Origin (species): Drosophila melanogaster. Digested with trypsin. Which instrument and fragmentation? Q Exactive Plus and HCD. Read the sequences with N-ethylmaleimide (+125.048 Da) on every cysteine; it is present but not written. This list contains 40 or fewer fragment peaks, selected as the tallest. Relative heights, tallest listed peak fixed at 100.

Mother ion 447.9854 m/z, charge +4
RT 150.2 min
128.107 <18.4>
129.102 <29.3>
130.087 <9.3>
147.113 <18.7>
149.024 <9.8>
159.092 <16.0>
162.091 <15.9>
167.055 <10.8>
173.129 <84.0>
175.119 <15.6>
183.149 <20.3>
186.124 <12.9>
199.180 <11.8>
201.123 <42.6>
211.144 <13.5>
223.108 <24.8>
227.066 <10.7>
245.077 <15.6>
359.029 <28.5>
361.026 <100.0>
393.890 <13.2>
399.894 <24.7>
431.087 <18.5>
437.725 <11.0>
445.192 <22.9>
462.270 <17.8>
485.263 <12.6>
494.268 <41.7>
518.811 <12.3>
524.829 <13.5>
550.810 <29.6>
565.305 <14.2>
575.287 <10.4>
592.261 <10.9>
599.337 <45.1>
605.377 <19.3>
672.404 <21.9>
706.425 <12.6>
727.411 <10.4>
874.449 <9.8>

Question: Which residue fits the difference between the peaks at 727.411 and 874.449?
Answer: The gap comes to 147.038. The residue that fits is methionine (M) with oxidation, residue mass 147.035.

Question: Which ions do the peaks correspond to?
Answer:
129.102: y_1-H2O
130.087: y_1-NH3
147.113: y_1
173.129: a_2
183.149: internal PL-CO
201.123: b_2
211.144: internal PL
227.066: internal ED-H2O
245.077: internal ED
399.894: y_10^3+
437.725: y_7^2+
445.192: b_4
462.270: y_8-CH4SO^2+
485.263: y_8-H2O^2+
494.268: y_8^2+
518.811: y_9-CH4SO^2+
550.810: y_9^2+
592.261: b_5
599.337: y_10^2+
727.411: y_6
874.449: y_7

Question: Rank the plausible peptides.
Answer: SLEDFPLLM[+15.9949]DKLSHK
Certainty: 99%

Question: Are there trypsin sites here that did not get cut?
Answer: After K11; 1 in total.